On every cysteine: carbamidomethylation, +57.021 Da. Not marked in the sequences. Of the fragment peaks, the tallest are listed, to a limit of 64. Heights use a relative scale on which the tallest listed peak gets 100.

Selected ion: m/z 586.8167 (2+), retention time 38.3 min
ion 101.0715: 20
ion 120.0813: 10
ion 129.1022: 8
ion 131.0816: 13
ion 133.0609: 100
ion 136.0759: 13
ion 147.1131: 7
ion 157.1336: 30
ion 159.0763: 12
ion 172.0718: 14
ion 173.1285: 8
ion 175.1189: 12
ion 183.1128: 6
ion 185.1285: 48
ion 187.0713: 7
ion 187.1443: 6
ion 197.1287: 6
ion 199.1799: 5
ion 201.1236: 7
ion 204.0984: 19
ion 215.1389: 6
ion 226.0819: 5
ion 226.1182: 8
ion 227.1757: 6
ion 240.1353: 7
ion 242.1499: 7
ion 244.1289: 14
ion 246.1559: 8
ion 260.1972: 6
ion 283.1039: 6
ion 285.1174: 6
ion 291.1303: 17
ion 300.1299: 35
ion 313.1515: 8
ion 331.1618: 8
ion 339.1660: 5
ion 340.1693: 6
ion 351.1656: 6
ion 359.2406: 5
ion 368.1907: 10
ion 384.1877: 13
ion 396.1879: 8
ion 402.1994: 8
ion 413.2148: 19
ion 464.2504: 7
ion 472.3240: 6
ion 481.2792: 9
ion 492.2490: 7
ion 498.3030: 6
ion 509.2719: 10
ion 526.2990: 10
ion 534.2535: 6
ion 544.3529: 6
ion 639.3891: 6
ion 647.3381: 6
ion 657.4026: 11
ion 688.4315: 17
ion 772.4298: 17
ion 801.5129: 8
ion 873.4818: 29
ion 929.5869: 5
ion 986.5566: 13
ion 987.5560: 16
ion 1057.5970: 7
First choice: GNQLLISGVSAN - 0.99
PTMs: none
Calculated monoisotopic mass: 1171.6197 Da
Precursor mass error: -0.7 ppm
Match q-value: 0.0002
Neutral mass: 1171.619 Da
Peaks accounted for: 101.0715: immonium Q, 133.0609: y1, 172.0718: b2, 187.0713: y2-NH3, 204.0984: y2, 226.1182: internal-SGV-H2O, 244.1289: internal-SGV, 283.1039: b3-NH3, 291.1303: y3, 300.1299: b3, 331.1618: internal-SGVS, 396.1879: b4-NH3, 413.2148: b4, 498.3030: a5, 509.2719: b5-NH3, 526.2990: b5, 534.2535: y6, 639.3891: b6, 647.3381: y7

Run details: Enzyme: trypsin. Instrument: Q Exactive HF, HCD.